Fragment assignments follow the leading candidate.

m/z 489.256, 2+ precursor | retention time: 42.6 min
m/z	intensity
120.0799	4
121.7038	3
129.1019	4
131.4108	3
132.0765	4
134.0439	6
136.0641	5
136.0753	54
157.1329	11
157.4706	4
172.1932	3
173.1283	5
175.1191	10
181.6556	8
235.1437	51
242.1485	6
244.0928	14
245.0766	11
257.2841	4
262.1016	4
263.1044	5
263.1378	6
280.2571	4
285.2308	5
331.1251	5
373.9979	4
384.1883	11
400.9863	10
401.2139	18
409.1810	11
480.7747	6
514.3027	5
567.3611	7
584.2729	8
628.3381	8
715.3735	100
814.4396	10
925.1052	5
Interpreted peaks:
immonium Y: 136.0753
y1: 175.1191
a2: 235.1437
b2: 263.1378
y3-NH3: 384.1883
y3: 401.2139
y4: 514.3027
y5: 628.3381
y6: 715.3735
y7: 814.4396
Best match: YVSNLPER (secure)
PTMs: none; Molecular formula: C43H68N12O14; Matched intensity: 62%; Bonds covered: 6 of 7; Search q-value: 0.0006; Neutral mass: 976.497 Da

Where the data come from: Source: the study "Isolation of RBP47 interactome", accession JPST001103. The sample comes from Arabidopsis thaliana. enzyme=trypsin. The peptides were measured on LTQ Orbitrap.